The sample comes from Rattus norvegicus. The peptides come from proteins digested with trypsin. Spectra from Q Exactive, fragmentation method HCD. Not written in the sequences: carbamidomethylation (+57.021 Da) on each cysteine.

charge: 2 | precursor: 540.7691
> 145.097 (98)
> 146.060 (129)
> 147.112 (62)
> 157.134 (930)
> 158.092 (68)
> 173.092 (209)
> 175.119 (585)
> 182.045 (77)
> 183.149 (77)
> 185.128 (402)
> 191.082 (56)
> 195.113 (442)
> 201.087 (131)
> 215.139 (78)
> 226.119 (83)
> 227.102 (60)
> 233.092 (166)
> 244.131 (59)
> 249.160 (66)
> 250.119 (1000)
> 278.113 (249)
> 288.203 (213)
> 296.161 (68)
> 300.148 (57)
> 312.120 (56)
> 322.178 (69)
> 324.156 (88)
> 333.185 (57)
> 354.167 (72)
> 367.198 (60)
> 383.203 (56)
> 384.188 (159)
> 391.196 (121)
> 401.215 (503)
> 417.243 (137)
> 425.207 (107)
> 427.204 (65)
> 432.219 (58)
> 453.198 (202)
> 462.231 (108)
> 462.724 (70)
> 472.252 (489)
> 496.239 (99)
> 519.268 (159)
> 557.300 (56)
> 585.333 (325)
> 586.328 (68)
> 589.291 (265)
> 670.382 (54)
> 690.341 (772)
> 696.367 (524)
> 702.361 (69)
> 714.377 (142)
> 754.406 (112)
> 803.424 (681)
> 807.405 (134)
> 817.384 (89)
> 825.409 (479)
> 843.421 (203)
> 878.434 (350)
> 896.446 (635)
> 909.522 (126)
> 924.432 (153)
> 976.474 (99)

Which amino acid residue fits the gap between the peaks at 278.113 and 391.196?
The residue mass of leucine or isoleucine (L/I) is 113.084, which matches the gap of 113.083.

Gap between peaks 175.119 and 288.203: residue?
That is a gap of 113.084, so it matches leucine or isoleucine (L/I) (residue mass 113.084).

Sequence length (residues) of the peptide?
9 amino acid residues.

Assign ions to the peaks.
158.092 [y1-NH3], 175.119 [y1], 250.119 [a2], 278.113 [b2], 288.203 [y2], 391.196 [b3], 417.243 [y3], 589.291 [y5], 690.341 [y6], 803.424 [y7]

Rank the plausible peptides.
{"NYITGDELR": "99%"}

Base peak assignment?
At m/z 250.119 the ion is a2, which denotes the first 2 residues (NY), charge 1+, minus CO.